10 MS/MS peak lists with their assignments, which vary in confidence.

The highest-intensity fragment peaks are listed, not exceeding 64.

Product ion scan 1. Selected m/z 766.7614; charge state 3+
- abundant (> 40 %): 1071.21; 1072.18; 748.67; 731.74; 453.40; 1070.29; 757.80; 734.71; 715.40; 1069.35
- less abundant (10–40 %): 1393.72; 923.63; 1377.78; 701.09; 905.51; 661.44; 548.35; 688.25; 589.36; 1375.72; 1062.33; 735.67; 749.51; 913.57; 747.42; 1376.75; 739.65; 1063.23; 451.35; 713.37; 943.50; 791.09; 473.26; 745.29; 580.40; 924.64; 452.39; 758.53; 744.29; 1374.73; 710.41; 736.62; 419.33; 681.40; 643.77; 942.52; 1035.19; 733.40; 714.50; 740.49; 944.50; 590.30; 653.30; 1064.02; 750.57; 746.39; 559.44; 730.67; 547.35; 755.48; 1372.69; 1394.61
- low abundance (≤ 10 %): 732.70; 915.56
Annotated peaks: y5 2+ or y9-H2O 3+ (453.40); y4 (473.26); b2 (580.40); a3 (653.30); b3 (681.40); y9 2+ or b9-H2O 2+ (688.25); y5 (905.51); b10 2+ (913.57); b5 (923.63); b5 iso1 (924.64); y9 (1375.72); y9 iso1 (1376.75); b9 (1393.72); b9 iso1 (1394.61)
Putative IDs:
#1 [TMTpro]-FQTIELQNDK[TMTpro]PNSR [98%]

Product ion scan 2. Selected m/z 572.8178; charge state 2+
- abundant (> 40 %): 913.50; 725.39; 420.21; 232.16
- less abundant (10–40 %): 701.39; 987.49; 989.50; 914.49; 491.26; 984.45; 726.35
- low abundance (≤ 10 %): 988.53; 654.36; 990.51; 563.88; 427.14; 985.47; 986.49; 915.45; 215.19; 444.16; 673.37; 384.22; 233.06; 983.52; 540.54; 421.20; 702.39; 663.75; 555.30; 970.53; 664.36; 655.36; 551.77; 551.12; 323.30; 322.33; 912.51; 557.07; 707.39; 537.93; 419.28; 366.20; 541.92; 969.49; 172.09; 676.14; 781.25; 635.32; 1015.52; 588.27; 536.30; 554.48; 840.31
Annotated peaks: y2-NH3 (215.19); y2 (232.16); b1 (420.21); b1 iso1 (421.20); y4-NH3 (427.14); y4 (444.16); b2 (491.26); precursor-H2O 2+ (563.88); y6 (654.36); y6 iso1 (655.36); a4 (673.37); b4 (701.39); b4 iso1 (702.39); y7 (725.39); y7 iso1 (726.35); b6 (913.50); b6 iso1 (914.49); b7 (970.53)
Putative IDs:
#1 [TMTpro]-DAPLPDGR [99%]

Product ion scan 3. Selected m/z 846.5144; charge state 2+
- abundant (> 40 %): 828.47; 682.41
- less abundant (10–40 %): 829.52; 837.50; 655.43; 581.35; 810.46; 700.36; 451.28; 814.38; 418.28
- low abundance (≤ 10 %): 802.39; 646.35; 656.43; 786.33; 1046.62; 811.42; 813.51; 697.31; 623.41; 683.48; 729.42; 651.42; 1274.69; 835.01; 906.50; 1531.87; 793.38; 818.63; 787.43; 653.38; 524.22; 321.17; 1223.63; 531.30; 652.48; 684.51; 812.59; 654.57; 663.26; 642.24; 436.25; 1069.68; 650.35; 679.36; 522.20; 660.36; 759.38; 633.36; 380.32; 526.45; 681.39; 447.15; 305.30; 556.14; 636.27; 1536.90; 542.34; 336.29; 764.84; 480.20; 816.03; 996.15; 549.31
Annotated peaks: b1 (418.28); y1 (451.28); y2 (522.20); b2 (531.30); y7 2+ (581.35); y3 (623.41); b3 (646.35); y4 (786.33); y4 iso1 (787.43); b4 (793.38); precursor-H2O 2+ (837.50); b5 (906.50); y6 (1046.62); b6 (1069.68); b8-H2O (1223.63); y8 (1274.69)
Putative IDs:
#1 [TMTpro]-IIDFIYTAK[TMTpro] [99%]

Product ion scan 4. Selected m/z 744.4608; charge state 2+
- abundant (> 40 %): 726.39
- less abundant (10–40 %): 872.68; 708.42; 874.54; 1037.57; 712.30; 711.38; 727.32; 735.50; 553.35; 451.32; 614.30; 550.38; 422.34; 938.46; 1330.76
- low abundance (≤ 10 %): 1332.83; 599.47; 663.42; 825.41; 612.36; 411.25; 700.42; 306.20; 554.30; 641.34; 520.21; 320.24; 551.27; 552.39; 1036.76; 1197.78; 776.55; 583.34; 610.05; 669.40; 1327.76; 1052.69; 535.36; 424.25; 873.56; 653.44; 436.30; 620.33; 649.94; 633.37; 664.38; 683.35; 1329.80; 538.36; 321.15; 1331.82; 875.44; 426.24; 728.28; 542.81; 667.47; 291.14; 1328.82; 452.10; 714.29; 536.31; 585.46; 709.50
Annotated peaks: b1 (436.30); y1 (451.32); y2 (550.38); b2 (583.34); y3 (663.42); y3 iso1 (664.38); b3 (712.30); precursor-H2O 2+ (735.50); y4 (776.55); b4 (825.41); b5 (938.46); b6 (1037.57); y6 (1052.69)
Putative IDs:
#1 [TMTpro]-MFELLVK[TMTpro] [99%]

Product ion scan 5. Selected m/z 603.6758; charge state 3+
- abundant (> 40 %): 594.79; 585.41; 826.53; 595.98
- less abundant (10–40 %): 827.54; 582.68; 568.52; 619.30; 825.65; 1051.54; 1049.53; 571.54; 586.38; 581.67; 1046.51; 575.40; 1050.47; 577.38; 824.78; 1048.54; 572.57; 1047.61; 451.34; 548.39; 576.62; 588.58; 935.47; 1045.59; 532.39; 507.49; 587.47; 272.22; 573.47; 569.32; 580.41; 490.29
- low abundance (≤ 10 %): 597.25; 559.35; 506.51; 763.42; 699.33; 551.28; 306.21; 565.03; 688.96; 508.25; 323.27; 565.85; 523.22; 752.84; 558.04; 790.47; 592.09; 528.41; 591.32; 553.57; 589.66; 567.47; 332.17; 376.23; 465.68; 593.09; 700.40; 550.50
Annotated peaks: y1 (451.34); y5 2+ (465.68); b2 (490.29); y2 (548.39); b7 2+ (553.57); a3 (591.32); b3 (619.30); y9 2+ (688.96); b4-NH3 (699.33)
Putative IDs:
#1 [TMTpro]-QGEPYPERPK[TMTpro] [90%]

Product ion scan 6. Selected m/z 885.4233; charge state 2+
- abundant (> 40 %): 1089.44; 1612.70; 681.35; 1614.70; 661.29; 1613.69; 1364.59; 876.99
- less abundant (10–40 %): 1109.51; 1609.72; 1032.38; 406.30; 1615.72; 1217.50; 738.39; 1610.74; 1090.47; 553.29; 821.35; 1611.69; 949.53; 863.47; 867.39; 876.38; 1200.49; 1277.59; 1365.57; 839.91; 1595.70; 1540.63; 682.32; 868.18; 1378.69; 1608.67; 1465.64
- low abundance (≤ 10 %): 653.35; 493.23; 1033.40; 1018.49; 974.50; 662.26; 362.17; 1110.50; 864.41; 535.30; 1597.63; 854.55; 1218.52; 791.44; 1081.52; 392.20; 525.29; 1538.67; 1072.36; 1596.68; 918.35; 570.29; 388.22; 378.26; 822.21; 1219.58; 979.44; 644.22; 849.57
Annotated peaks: a1 (378.26); y3 (392.20); b1 (406.30); y4 (493.23); a2 (525.29); b2-H2O (535.30); b2 (553.29); y6-NH3 (644.22); a3 (653.35); y6 (661.29); y6 iso1 (662.26); b3 (681.35); b3 iso1 (682.32); b4 (738.39); y7 (821.35); y7 iso1 (822.21); precursor-H2O 2+ (876.38); y8-NH3 (918.35); b6 (949.53); y9 (1032.38); y9 iso1 (1033.40); y10-NH3 (1072.36); a7 (1081.52); y10 (1089.44); y10 iso1 (1090.47); b7 (1109.51); b7 iso1 (1110.50); y11-NH3 (1200.49); y11 (1217.50); y11 iso1 (1218.52); b9 (1277.59); y12 (1364.59); y12 iso1 (1365.57); b10 (1378.69); b11 (1538.67); b12 (1595.70); b12 iso1 (1596.68)
Putative IDs:
#1 [TMTpro]-TFQGPNC[Carbamidomethyl]PATC[Carbamidomethyl]GR [99%]

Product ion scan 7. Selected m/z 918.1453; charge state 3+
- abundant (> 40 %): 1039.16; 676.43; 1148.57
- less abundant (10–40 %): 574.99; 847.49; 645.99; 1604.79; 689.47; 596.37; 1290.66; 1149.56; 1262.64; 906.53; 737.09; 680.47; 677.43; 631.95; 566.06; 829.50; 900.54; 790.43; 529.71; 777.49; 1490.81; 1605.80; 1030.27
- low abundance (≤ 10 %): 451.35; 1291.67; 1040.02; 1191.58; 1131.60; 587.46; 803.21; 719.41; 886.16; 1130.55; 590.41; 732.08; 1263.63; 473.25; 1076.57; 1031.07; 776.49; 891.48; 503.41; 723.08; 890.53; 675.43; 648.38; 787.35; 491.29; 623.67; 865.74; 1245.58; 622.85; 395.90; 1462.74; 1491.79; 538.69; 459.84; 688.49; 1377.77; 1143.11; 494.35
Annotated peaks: y1 (451.35); y7 2+ (574.99); b9 2+ (596.37); y8 2+ (631.95); b10 2+ (645.99); b3 (648.38); y3 (676.43); y3 iso1 (677.43); b11-H2O 2+ (680.47); y9 2+ (688.49); b11 2+ (689.47); b4 (719.41); y10 2+ (732.08); b12-H2O 2+ (737.09); y4 (777.49); b5 (790.43); b13 2+ (803.21); a6 (890.53); y5 (891.48); b6-H2O (900.54); b17-H2O 2+ (1030.27); b17 2+ (1039.16); b8 (1076.57); y7-H2O (1130.55); y7-NH3 (1131.60); y7 (1148.57); y7 iso1 (1149.56); b9 (1191.58); y8-NH3 (1245.58); y8 (1262.64); y8 iso1 (1263.63); b10 (1290.66); b10 iso1 (1291.67); b11 (1377.77); y10 (1462.74); b12 (1490.81); b12 iso1 (1491.79); b13 (1604.79); b13 iso1 (1605.80)
Putative IDs:
#1 [TMTpro]-SQQAAQSADVSLNPC[Carbamidomethyl]NTPQK[TMTpro] [99%]

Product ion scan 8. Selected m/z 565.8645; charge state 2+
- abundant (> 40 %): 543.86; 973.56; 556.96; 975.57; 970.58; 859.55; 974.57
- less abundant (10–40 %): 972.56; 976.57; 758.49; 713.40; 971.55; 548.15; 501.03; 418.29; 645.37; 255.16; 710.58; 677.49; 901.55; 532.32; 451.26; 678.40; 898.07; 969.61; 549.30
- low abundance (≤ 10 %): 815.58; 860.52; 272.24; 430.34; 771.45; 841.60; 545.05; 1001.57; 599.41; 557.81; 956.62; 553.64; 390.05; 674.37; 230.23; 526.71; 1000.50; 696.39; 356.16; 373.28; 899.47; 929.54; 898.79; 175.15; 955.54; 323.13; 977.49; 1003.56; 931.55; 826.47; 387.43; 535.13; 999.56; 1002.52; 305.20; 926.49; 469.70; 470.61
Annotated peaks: y1 (175.15); y2-NH3 (255.16); y2 (272.24); y3-NH3 (356.16); y3 (373.28); b1 (418.29); b2 (532.32); precursor-H2O 2+ (556.96); y5 (599.41); b3 (645.37); y6-NH3 (696.39); y6 (713.40); b4 (758.49); b5-H2O (841.60); b5 (859.55); b5 iso1 (860.52); b6 (956.62)
Putative IDs:
#1 [TMTpro]-LNLLTPR [50%]
#2 [TMTpro]-INIITPR [50%]
The I/L forms fit the peaks equally well.

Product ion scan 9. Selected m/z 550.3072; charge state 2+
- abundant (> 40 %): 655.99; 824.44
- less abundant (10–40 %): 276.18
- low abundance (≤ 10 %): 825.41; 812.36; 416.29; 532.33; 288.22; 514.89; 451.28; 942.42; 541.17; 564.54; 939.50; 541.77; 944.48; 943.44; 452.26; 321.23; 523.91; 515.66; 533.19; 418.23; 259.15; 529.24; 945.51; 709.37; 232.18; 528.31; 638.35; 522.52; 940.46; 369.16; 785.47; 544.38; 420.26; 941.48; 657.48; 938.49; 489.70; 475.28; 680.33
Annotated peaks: y2 (276.18); precursor-H2O 2+ (541.17); b5 (824.44); b5 iso1 (825.41)
Putative IDs:
#1 [TMTpro]-GLYADTR [80%]

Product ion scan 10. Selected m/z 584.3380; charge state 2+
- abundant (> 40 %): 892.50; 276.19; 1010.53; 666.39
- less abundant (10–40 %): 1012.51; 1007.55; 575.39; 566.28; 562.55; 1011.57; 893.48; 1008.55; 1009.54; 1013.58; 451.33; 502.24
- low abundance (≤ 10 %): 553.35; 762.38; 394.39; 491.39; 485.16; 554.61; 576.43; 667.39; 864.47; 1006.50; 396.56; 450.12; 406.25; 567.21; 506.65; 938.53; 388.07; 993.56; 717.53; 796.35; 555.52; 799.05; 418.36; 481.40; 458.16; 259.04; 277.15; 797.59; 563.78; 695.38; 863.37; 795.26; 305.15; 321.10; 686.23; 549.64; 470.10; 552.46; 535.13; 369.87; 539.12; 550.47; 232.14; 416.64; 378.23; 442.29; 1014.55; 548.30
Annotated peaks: y2 (276.19); a1 (378.23); b1 (406.25); y4-NH3 (485.16); y4 (502.24); b2 (553.35); precursor-H2O 2+ (575.39); b3 (666.39); b3 iso1 (667.39); y6 (762.38); a5 (864.47); b5 (892.50); b5 iso1 (893.48); b6 (993.56)
Putative IDs:
#1 [TMTpro]-TFLPETR [95%]

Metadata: The sample was prepared from Homo sapiens. The study asks which host proteins associate with Zika virus subgenomic flaviviral RNA (sfRNA) during infection. HEK293 cells expressing a BoxB-tagged sfRNA or a control RNA motif together with the BASU biotin ligase were infected with Zika virus or mock-infected, and biotinylated proteins were captured on streptavidin and quantified by isobaric-labelled LC-MS/MS. The sample: strain: HEK293; material: streptavidin pulldown of cell lysate; extract: biotinylated proteins (BASU proximity labelling, streptavidin enrichment); mixed conditions: ZIKV sfRNA-BoxB or control RNA motif, Zika virus or mock infection. Peptides were produced with trypsin as the protease. Acquired on Q Exactive HF with CID. Expect fragment mass errors of up to 0.5 m/z.